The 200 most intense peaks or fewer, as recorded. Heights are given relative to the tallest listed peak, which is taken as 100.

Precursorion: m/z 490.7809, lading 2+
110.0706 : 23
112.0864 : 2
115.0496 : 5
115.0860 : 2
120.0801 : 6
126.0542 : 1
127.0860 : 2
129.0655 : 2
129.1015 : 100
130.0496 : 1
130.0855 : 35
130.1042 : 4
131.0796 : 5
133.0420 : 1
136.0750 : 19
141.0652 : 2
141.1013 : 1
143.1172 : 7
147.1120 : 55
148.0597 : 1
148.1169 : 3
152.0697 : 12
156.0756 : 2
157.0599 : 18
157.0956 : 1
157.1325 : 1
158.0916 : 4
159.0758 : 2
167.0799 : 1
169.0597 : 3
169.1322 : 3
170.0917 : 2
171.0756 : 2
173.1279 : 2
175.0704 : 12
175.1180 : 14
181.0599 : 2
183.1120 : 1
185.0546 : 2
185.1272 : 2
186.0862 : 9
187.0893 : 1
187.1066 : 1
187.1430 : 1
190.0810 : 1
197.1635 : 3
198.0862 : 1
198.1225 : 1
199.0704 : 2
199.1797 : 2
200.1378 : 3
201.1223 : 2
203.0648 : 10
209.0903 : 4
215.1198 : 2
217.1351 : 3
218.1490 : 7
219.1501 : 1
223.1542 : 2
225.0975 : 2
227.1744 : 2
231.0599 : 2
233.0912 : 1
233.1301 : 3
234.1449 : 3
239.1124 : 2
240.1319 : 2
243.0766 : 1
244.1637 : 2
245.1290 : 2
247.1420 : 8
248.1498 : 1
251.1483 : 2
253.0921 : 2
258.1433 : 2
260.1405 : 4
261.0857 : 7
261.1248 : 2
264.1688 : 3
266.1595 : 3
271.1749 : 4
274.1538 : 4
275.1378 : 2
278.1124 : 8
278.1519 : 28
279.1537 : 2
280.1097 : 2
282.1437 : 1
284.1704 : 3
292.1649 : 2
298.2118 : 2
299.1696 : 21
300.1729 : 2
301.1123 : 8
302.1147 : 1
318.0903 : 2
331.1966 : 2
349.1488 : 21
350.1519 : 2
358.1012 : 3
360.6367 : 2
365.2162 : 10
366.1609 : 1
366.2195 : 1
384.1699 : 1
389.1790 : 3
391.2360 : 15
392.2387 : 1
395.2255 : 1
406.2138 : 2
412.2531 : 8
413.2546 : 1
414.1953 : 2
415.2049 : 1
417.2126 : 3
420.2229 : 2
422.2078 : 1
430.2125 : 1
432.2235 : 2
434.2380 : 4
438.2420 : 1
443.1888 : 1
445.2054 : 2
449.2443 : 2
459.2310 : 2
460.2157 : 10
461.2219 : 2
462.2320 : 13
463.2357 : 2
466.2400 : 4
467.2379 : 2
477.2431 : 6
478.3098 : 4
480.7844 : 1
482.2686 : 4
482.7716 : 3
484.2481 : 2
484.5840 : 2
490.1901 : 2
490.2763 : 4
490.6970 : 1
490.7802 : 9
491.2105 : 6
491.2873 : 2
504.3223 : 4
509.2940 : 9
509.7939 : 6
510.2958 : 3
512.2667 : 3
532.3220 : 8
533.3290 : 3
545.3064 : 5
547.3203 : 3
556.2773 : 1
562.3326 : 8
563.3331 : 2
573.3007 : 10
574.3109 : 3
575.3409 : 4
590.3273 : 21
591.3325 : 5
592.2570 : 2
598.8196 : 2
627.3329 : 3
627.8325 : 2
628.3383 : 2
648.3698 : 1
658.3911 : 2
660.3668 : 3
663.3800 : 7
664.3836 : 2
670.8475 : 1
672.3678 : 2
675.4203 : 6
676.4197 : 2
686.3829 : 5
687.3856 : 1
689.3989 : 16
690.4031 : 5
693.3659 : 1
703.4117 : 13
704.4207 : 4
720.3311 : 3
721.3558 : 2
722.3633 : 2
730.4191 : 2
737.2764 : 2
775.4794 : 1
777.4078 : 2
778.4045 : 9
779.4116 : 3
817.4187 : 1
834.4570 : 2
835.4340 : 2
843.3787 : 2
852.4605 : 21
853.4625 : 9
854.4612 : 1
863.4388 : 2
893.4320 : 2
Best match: KYNAIIMK
Conf.: 0.99
Also possible: none found
Modifications: none
Formula: C45H77N11O11S
Calculated mass: 979.5525 Da
Precursor error: -5.3 ppm
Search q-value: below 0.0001
Neutral mass: 979.547 Da
Order not fixed by the main ion series: N3-A4
Peaks accounted for:
mz,ion
147.1120,y1
278.1519,y2
391.2360,y3
504.3223,y4
689.3989,y6
852.4605,y7
292.1649,b2
477.2431,b4
590.3273,b5
703.4117,b6
834.4570,b7
129.1015,y1-H2O
130.0855,y1-NH3
260.1405,y2-H2O
261.1248,y2-NH3
672.3678,y6-NH3
835.4340,y7-NH3
274.1538,b2-H2O
275.1378,b2-NH3
389.1790,b3-NH3
459.2310,b4-H2O
460.2157,b4-NH3
573.3007,b5-NH3
686.3829,b6-NH3
817.4187,b7-NH3
264.1688,a2
562.3326,a5
675.4203,a6
482.2686,p-NH3++
490.7802,p++
298.2118,int(AII)
299.1696,int(NAI)
349.1488,int(YNA)
412.2531,int(NAII)
462.2320,int(YNAI)
136.0750,Imm-Y
130.1042,y1-H2O iso1
148.1169,y1 iso1
279.1537,y2 iso1
300.1729,int(NAI) iso1
350.1519,int(YNA) iso1
392.2387,y3 iso1
413.2546,int(NAII) iso1
461.2219,b4-NH3 iso1
463.2357,int(YNAI) iso1
482.7716,p-NH3++ iso1
563.3331,a5 iso1
591.3325,b5 iso1
676.4197,a6 iso1
687.3856,b6-NH3 iso1
690.4031,y6 iso1
704.4207,b6 iso1
853.4625,y7 iso1
854.4612,y7 iso2

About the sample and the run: Digestion of the proteins employed trypsin. The instrument in this experiment was Orbitrap Exploris 480; ions were fragmented by HCD.